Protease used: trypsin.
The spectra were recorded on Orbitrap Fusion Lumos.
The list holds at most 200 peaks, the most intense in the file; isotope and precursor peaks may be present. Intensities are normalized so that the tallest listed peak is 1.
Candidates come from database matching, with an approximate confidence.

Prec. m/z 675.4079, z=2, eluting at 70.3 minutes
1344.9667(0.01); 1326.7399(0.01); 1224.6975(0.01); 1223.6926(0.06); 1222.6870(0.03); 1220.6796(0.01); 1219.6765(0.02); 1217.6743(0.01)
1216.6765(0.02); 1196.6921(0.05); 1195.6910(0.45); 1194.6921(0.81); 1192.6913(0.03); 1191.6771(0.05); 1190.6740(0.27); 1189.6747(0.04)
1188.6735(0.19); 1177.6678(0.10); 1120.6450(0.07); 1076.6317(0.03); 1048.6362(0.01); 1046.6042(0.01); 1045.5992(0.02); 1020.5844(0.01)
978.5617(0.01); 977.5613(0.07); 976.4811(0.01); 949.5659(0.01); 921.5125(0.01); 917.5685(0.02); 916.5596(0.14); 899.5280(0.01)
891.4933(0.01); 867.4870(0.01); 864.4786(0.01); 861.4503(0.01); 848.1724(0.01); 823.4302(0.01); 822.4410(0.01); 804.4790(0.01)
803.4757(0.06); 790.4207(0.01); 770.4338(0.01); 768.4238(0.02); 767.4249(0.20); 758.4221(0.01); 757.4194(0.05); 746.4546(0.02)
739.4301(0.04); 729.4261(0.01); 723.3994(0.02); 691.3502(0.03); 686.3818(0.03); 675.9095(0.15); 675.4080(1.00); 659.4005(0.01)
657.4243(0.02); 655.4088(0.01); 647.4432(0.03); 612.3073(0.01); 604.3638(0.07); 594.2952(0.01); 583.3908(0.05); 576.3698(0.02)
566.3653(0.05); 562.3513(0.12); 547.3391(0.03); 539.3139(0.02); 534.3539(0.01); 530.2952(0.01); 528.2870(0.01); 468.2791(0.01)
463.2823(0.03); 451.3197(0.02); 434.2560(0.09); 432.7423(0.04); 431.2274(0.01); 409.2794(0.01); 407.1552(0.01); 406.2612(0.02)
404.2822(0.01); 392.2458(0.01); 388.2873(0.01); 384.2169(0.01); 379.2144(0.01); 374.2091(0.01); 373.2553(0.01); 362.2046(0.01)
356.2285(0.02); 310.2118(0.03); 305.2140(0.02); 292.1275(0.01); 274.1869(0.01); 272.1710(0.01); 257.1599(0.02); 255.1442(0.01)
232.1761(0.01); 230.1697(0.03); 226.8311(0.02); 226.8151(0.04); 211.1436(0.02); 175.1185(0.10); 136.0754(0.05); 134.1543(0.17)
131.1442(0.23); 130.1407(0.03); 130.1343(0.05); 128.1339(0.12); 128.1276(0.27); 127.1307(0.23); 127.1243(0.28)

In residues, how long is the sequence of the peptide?
The peptide is 9 residues long.

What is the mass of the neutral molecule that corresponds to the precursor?
A neutral mass of 1348.801 Da follows from (m/z − 1.00728) × 2.

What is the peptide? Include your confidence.
[+304.2071]-EIGYPLVVR, probability 0.99

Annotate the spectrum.
127.1243 = tag reporter, 127.1307 = tag reporter, 128.1276 = tag reporter, 128.1339 = tag reporter, 130.1343 = tag reporter, 130.1407 = tag reporter, 131.1442 = tag reporter, 134.1543 = tag reporter, 136.0754 = imm Y, 175.1185 = y(1), 257.1599 = y(2)-NH3, 274.1869 = y(2), 305.2140 = intact tag, 310.2118 = int PLV, 356.2285 = y(3)-NH3, 373.2553 = y(3), 374.2091 = int YPL, 406.2612 = a(1), 409.2794 = int PLVV, 431.2274 = int IGYP, 434.2560 = b(1), 547.3391 = b(2), 566.3653 = y(5)-NH3, 576.3698 = a(3), 583.3908 = y(5), 604.3638 = b(3), 675.4080 = precursor²⁺, 675.9095 = precursor²⁺ M+1, 729.4261 = y(6)-NH3, 739.4301 = a(4), 746.4546 = y(6), 767.4249 = b(4), 768.4238 = b(4) M+1, 803.4757 = y(7), 804.4790 = y(7) M+1, 864.4786 = b(5), 899.5280 = y(8)-NH3, 916.5596 = y(8), 917.5685 = y(8) M+1, 949.5659 = a(6), 977.5613 = b(6), 978.5617 = b(6) M+1, 1048.6362 = a(7), 1076.6317 = b(7)

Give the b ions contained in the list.
b1, b2, b3, b4, b5, b6 and b7.